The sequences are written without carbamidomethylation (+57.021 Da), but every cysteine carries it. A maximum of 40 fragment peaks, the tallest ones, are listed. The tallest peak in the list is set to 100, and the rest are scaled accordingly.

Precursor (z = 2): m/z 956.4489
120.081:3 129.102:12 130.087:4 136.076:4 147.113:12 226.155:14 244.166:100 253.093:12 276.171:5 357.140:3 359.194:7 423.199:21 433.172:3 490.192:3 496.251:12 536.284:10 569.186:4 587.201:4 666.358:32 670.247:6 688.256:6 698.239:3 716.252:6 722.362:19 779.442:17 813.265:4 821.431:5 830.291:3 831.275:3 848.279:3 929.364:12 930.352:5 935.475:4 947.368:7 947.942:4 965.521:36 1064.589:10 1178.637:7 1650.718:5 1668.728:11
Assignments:
m/z 147.113: y1+ +K
m/z 244.166: y2+ +P
m/z 359.194: y3+ +D
m/z 496.251: y4+ +H
m/z 666.358: y6+ +GL
m/z 779.442: y7+ +I
m/z 965.521: y8+ +W
m/z 1064.589: y9+ +V
m/z 1178.637: y10+ +N
m/z 587.201: b6+
m/z 947.368: b9+ +FNV
m/z 1668.728: b15+
m/z 129.102: y1-H2O+
m/z 130.087: y1-NH3+
m/z 226.155: y2-H2O+
m/z 357.140: b4-H2O+
m/z 569.186: b6-H2O+
m/z 716.252: b7-H2O+
m/z 830.291: b8-H2O+
m/z 831.275: b8-NH3+
m/z 929.364: b9-H2O+
m/z 930.352: b9-NH3+
m/z 1650.718: b15-H2O+
m/z 947.942: parent-NH3++
m/z 253.093: internal HD
m/z 423.199: internal GLHD
m/z 120.081: F immonium
Proposed peptides: {"ESGTD[Dehydrated]DFNVWIGLHDPK": 0.30, "ESGTDD[Dehydrated]FNVWIGLHDPK": 0.30, "ESGT[Dehydrated]DDFNVWIGLHDPK": 0.10, "ES[Dehydrated]GTDDFNVWIGLHDPK": 0.10}
Localization is not certain.
Neutral mass: 1910.883 Da

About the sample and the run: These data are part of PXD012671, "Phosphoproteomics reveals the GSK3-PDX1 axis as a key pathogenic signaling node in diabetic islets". The study's record names Homo sapiens and Mus musculus. The sample: material: pancreatic islets. Cleaved with trypsin. Measured on Q Exactive (HCD).